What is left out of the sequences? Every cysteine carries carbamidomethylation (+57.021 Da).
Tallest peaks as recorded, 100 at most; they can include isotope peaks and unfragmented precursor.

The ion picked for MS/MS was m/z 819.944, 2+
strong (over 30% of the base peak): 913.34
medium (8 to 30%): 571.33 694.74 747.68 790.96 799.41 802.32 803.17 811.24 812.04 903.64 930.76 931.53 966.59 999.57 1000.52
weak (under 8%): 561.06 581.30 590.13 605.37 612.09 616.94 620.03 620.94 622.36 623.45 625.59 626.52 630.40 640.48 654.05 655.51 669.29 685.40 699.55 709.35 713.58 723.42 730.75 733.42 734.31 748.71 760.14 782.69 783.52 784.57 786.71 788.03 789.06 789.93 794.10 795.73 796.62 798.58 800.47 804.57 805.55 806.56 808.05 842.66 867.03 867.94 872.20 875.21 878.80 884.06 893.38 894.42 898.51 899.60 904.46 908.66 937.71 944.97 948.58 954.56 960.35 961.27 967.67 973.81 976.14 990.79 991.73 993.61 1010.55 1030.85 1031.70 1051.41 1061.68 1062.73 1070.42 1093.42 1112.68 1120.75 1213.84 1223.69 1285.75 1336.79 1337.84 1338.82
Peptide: QLLATITVNNPNGQR
ID confidence: 90%
Formula: C69H119N23O23
Calculated mass: 1637.8849 Da
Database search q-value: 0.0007
From protein: Uncharacterized protein (CHLRE_03g196900v5, A8IWT7)
Residues: 25-39
Protein's organism: Chlamydomonas reinhardtii
Order not fixed by the main ion series: Q1-T5, P11-G13, Q14-R15
Identified fragments:
m/z 571.33: y5
m/z 622.36: b6-H2O
m/z 640.48: b6
m/z 685.40: y6
m/z 799.41: y7
m/z 800.47: y7 iso1
m/z 811.24: precursor-H2O^2+
m/z 898.51: y8
m/z 899.60: y8 iso1
m/z 954.56: b9
m/z 999.57: y9
m/z 1000.52: y9 iso1
m/z 1112.68: y10
m/z 1336.79: b13

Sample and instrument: Species of origin: Chlamydomonas reinhardtii. Co-fractionation mass spectrometry (CF-MS) of Chlamydomonas reinhardtii native protein extracts, used to find conserved plant protein complexes. Whole-organism extract of strain UTEX 90 was separated by size exclusion and by ion exchange chromatography. An attempted nuclear extract of the cell-wall-less strain UTEX 2337 was separated by size exclusion. Each fraction was analysed by LC-MS/MS. Sample details: run type: fraction series; strain: UTEX 2337 (cell wall-less); material: whole cells; extract: nuclear extract (CelLytic PN kit); method: size exclusion fractionation (BioSep-SEC-s4000), Orbitrap Fusion; fraction: 34. Proteins were cut into peptides with trypsin. Fragment tolerance: 0.5 m/z.